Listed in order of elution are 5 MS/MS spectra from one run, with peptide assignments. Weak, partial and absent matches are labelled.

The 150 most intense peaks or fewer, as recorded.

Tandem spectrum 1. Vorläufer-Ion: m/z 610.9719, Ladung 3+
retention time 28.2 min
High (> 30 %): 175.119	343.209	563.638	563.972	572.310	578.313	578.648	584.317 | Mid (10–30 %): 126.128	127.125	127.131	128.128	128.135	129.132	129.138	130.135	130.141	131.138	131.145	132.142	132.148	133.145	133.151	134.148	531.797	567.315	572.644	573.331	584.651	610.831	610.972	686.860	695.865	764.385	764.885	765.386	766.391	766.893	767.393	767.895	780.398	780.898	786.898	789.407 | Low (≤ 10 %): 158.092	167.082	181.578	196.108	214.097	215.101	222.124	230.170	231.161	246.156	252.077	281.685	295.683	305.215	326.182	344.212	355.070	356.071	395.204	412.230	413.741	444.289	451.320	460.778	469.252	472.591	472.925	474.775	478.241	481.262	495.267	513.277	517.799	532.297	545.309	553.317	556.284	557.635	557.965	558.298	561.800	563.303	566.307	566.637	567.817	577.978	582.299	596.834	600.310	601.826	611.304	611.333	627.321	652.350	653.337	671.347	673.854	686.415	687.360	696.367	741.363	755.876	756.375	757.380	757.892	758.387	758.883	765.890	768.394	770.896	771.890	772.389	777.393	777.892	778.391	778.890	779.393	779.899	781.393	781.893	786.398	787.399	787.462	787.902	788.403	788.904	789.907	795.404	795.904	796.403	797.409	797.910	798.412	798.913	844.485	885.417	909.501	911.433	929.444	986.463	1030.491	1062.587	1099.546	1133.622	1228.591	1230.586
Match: [TMTpro]-RELTGSNASTS[Phospho]PAR (confidence 75%); alternatively [TMTpro]-RELTGSNAS[Phospho]TSPAR (confidence 15%)
Species: Mus musculus
What each peak is, assuming the first: 175.119 [y1], 246.156 [y2], 343.209 [y3], 231.161 [b1++], 295.683 [b2++], 474.775 [b6++], 1062.587 [b7], 531.797 [b7++], 1133.622 [b8], 567.315 [b8++], 158.092 [y1-NH3], 326.182 [y3-NH3], 412.230 [y4-H3PO4], 513.277 [y5-H3PO4], 600.310 [y6-H3PO4], 671.347 [y7-H3PO4], 929.444 [y10-H3PO4], 1030.491 [y11-H3PO4], 573.331 [b2-NH3], 686.415 [b3-NH3], 787.462 [b4-NH3], 844.485 [b5-NH3], 601.826 [b9-H2O++], 652.350 [b10-H2O++], 695.865 [b11-H3PO4++], 578.313 [parent-H3PO4+++], 610.972 [parent+++], 305.215 [whole tag], 126.128 [reporter ion], 127.125 [reporter ion], 127.131 [reporter ion], 128.128 [reporter ion], 128.135 [reporter ion], 129.132 [reporter ion], 129.138 [reporter ion], 130.135 [reporter ion], 130.141 [reporter ion], 131.138 [reporter ion], 131.145 [reporter ion], 132.142 [reporter ion], 132.148 [reporter ion], 133.145 [reporter ion], 133.151 [reporter ion], 134.148 [reporter ion], 344.212 [y3 isotope], 532.297 [b7++ isotope], 567.817 [b8++ isotope], 578.648 [parent-H3PO4+++ isotope], 611.304 [parent+++ isotope], 696.367 [b11-H3PO4++ isotope]

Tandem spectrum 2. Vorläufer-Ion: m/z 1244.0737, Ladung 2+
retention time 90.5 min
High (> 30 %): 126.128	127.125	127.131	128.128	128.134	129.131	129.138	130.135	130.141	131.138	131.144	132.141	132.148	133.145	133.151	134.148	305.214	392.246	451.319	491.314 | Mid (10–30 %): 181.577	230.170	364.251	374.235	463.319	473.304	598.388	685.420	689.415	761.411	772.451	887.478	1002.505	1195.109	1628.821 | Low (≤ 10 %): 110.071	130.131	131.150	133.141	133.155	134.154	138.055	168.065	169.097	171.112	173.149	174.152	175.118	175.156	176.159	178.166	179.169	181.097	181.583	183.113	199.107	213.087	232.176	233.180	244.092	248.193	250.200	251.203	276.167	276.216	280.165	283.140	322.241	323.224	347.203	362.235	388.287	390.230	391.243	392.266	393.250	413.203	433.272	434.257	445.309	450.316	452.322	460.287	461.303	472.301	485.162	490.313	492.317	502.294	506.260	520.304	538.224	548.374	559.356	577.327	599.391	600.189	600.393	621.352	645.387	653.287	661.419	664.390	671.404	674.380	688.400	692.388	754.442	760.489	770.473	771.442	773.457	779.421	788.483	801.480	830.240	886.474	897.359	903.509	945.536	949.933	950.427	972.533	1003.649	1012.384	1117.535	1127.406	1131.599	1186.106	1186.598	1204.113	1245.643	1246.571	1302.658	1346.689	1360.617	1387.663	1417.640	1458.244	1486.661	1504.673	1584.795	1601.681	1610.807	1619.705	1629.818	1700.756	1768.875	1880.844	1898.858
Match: [TMTpro]-SVPTVDS[Phospho]GNEDDDSSFK[TMTpro] (confidence 99%)
Matched intensity: 81%
Species: Mus musculus
What each peak is: 451.319 [y1], 598.388 [y2], 685.420 [y3], 772.451 [y4], 887.478 [y5], 1002.505 [y6], 1117.535 [y7], 1246.571 [y8], 1360.617 [y9], 1417.640 [y10], 392.246 [b1], 491.314 [b2], 689.415 [b4], 788.483 [b5], 903.509 [b6], 754.442 [y4-H2O], 1486.661 [y11-H3PO4], 1601.681 [y12-H3PO4], 1700.756 [y13-H3PO4], 1898.858 [y15-H3PO4], 949.933 [y15-H3PO4++], 473.304 [b2-H2O], 671.404 [b4-H2O], 770.473 [b5-H2O], 972.533 [b7-H3PO4], 1387.663 [b11-H3PO4], 364.251 [a1], 463.319 [a2], 661.419 [a4], 760.489 [a5], 171.112 [int PT-CO], 181.097 [int PT-H2O], 199.107 [int PT], 244.092 [int NE], 413.203 [int PTVD], 305.214 [whole tag], 126.128 [reporter ion], 127.125 [reporter ion], 127.131 [reporter ion], 128.128 [reporter ion], 128.134 [reporter ion], 129.131 [reporter ion], 129.138 [reporter ion], 130.131 [reporter ion], 130.135 [reporter ion], 130.141 [reporter ion], 131.138 [reporter ion], 131.144 [reporter ion], 131.150 [reporter ion], 132.141 [reporter ion], 132.148 [reporter ion], 133.141 [reporter ion], 133.145 [reporter ion], 133.151 [reporter ion], 133.155 [reporter ion], 134.148 [reporter ion], 134.154 [reporter ion], 393.250 [b1 isotope], 452.322 [y1 isotope], 492.317 [b2 isotope], 599.391 [y2 isotope], 600.393 [y2 2nd isotope], 773.457 [y4 isotope], 950.427 [y15-H3PO4++ isotope]

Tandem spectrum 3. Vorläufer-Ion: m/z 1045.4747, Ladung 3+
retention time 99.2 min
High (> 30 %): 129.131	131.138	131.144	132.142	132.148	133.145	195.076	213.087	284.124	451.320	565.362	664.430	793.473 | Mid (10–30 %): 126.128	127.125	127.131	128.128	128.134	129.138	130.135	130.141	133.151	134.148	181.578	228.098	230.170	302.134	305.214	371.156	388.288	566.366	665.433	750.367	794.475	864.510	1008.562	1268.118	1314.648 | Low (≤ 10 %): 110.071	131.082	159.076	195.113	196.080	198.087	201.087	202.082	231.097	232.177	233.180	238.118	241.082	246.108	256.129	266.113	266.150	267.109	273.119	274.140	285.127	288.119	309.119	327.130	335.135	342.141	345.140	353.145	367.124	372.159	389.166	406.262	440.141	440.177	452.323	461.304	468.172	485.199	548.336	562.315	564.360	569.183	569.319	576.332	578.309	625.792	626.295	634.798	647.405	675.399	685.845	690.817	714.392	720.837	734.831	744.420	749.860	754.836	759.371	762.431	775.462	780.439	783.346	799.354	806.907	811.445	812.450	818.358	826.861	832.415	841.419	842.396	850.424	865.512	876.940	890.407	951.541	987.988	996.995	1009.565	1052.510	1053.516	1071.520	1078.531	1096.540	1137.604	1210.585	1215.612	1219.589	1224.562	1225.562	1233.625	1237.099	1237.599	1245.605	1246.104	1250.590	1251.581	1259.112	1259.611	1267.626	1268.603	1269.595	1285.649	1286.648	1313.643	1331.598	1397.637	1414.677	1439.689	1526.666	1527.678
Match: [Acetyl]-TSASNPPAFRLETS[Phospho]DGDEEGSAEVNK[TMTpro] (confidence 85%); alternatively [Acetyl]-TSASNPPAFRLET[Phospho]SDGDEEGSAEVNK[TMTpro] (confidence 15%)
Matched intensity: 72%
Species: Mus musculus
What each peak is, assuming the first: 451.320 [y1], 565.362 [y2], 664.430 [y3], 793.473 [y4], 864.510 [y5], 951.541 [y6], 1008.562 [y7], 1137.604 [y8], 231.097 [b2], 302.134 [b3], 389.166 [b4], 1071.520 [b10], 1313.643 [b12], 548.336 [y2-NH3], 647.405 [y3-NH3], 775.462 [y4-H2O], 1267.626 [y21-H3PO4++], 213.087 [b2-H2O], 284.124 [b3-H2O], 371.156 [b4-H2O], 485.199 [b5-H2O], 274.140 [a3], 1285.649 [a12], 131.082 [int SA-CO], 159.076 [int SA], 195.113 [int PP], 201.087 [int AE], 202.082 [int SN], 228.098 [int SAS-H2O], 246.108 [int SAS], 266.150 [int PPA], 273.119 [int ASN], 288.119 [int SAE], 345.140 [int EGSA], 569.319 [int PPAFR], 714.392 [int PAFRLE], 305.214 [whole tag], 126.128 [reporter ion], 127.125 [reporter ion], 127.131 [reporter ion], 128.128 [reporter ion], 128.134 [reporter ion], 129.131 [reporter ion], 129.138 [reporter ion], 130.135 [reporter ion], 130.141 [reporter ion], 131.138 [reporter ion], 131.144 [reporter ion], 132.142 [reporter ion], 132.148 [reporter ion], 133.145 [reporter ion], 133.151 [reporter ion], 134.148 [reporter ion], 285.127 [b3-H2O isotope], 372.159 [b4-H2O isotope], 452.323 [y1 isotope], 566.366 [y2 isotope], 665.433 [y3 isotope], 794.475 [y4 isotope], 865.512 [y5 isotope], 1009.565 [y7 isotope], 1268.118 [y21-H3PO4++ isotope], 1286.648 [a12 isotope], 1314.648 [b12 isotope]

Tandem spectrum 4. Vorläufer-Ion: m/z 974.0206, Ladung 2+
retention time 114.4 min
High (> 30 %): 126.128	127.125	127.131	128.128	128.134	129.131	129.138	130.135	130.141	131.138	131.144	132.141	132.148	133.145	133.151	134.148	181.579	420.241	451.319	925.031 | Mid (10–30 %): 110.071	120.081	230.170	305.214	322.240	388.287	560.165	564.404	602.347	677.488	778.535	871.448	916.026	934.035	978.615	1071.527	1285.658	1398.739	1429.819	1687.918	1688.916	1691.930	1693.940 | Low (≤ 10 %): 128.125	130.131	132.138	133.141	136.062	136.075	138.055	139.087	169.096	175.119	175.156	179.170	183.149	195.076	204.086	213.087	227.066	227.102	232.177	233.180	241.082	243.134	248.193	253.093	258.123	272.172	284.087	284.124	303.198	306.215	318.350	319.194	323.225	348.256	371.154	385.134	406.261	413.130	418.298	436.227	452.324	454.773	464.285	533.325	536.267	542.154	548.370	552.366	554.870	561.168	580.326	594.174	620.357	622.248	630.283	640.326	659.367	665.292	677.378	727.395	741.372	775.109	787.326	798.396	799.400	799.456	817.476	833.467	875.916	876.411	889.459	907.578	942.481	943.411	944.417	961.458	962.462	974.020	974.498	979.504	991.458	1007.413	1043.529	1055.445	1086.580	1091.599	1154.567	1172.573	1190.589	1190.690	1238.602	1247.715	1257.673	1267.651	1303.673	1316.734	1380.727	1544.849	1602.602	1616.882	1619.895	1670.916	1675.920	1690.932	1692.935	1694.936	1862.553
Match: [TMTpro]-DLS[Phospho]GPDAETLLK[TMTpro] (confidence 99%)
Matched intensity: 71%
Species: Mus musculus
What each peak is: 451.319 [y1], 564.404 [y2], 677.488 [y3], 778.535 [y4], 907.578 [y5], 978.615 [y6], 1190.690 [y8], 1247.715 [y9], 420.241 [b1], 533.325 [b2], 1316.734 [y10-H3PO4], 1429.819 [y11-H3PO4], 602.347 [b3-H3PO4], 659.367 [b4-H3PO4], 871.448 [b6-H3PO4], 942.481 [b7-H3PO4], 1071.527 [b8-H3PO4], 1172.573 [b9-H3PO4], 1285.658 [b10-H3PO4], 1398.739 [b11-H3PO4], 925.031 [parent-H3PO4++], 974.020 [parent++], 213.087 [int PD], 284.124 [int PDA], 305.214 [whole tag], 126.128 [reporter ion], 127.125 [reporter ion], 127.131 [reporter ion], 128.125 [reporter ion], 128.128 [reporter ion], 128.134 [reporter ion], 129.131 [reporter ion], 129.138 [reporter ion], 130.131 [reporter ion], 130.135 [reporter ion], 130.141 [reporter ion], 131.138 [reporter ion], 131.144 [reporter ion], 132.138 [reporter ion], 132.141 [reporter ion], 132.148 [reporter ion], 133.141 [reporter ion], 133.145 [reporter ion], 133.151 [reporter ion], 134.148 [reporter ion], 306.215 [whole tag isotope], 452.324 [y1 isotope]

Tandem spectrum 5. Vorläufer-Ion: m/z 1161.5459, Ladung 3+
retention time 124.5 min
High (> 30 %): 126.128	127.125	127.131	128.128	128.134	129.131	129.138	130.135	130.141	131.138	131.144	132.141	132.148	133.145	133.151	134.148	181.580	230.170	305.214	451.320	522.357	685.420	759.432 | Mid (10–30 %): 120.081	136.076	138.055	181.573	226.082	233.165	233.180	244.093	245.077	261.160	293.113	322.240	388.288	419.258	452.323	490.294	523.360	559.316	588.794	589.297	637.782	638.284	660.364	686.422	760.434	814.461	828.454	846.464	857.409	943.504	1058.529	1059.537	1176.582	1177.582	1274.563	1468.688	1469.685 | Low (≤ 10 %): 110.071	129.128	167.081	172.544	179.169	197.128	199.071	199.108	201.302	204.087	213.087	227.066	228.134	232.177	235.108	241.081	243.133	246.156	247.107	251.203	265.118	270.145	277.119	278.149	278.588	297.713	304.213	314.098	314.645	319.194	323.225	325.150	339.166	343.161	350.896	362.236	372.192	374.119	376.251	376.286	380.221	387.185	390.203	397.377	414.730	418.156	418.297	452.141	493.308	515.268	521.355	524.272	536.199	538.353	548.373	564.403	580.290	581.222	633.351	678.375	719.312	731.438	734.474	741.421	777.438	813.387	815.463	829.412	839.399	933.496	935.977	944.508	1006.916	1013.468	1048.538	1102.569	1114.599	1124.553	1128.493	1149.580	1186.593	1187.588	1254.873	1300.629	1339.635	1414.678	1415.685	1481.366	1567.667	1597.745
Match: [TMTpro]-NAS[Phospho]TVSSNEYEFIELNNQDEEYAK[TMTpro] (confidence 90%)
Matched intensity: 76%
Species: Mus musculus
What each peak is: 451.320 [y1], 522.357 [y2], 685.420 [y3], 814.461 [y4], 943.504 [y5], 1058.529 [y6], 1186.593 [y7], 1300.629 [y8], 1414.678 [y9], 419.258 [b1], 490.294 [b2], 857.409 [b5], 1274.563 [b9], 559.316 [b3-H3PO4], 660.364 [b4-H3PO4], 759.432 [b5-H3PO4], 839.399 [b5-H2O], 846.464 [b6-H3PO4], 933.496 [b7-H3PO4], 1013.468 [b7-H2O], 1128.493 [b8-NH3], 1176.582 [b9-H3PO4], 1339.635 [b10-H3PO4], 1468.688 [b11-H3PO4], 829.412 [a5], 226.082 [int NE-H2O], 227.066 [int DE-H2O], 228.134 [int LN], 233.165 [int FI-CO], 235.108 [int YA], 243.133 [int IE], 244.093 [int NE], 245.077 [int DE], 261.160 [int FI], 265.118 [int EY-CO], 277.119 [int EF], 293.113 [int EY], 372.192 [int EFI-H2O], 374.119 [int DEE], 390.203 [int EFI], 418.156 [int SSNE], 536.199 [int NEYE], 120.081 [imm(F)], 136.076 [imm(Y)], 305.214 [whole tag], 126.128 [reporter ion], 127.125 [reporter ion], 127.131 [reporter ion], 128.128 [reporter ion], 128.134 [reporter ion], 129.128 [reporter ion], 129.131 [reporter ion], 129.138 [reporter ion], 130.135 [reporter ion], 130.141 [reporter ion], 131.138 [reporter ion], 131.144 [reporter ion], 132.141 [reporter ion], 132.148 [reporter ion], 133.145 [reporter ion], 133.151 [reporter ion], 134.148 [reporter ion], 452.323 [y1 isotope], 523.360 [y2 isotope], 686.422 [y3 isotope], 760.434 [b5-H3PO4 isotope], 815.463 [y4 isotope], 944.508 [y5 isotope], 1059.537 [y6 isotope], 1177.582 [b9-H3PO4 isotope], 1187.588 [y7 isotope], 1415.685 [y9 isotope], 1469.685 [b11-H3PO4 isotope]

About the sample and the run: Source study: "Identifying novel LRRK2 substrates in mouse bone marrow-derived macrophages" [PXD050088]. The sample was obtained from Mus musculus. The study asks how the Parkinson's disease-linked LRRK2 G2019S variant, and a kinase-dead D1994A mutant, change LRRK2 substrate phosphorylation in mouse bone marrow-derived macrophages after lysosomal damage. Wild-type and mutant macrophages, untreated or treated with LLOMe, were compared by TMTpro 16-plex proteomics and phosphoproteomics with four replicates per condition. Experimental condition: material: bone marrow-derived macrophages. Protein cleavage by trypsin. Fragmentation: HCD; instrument: Orbitrap Eclipse.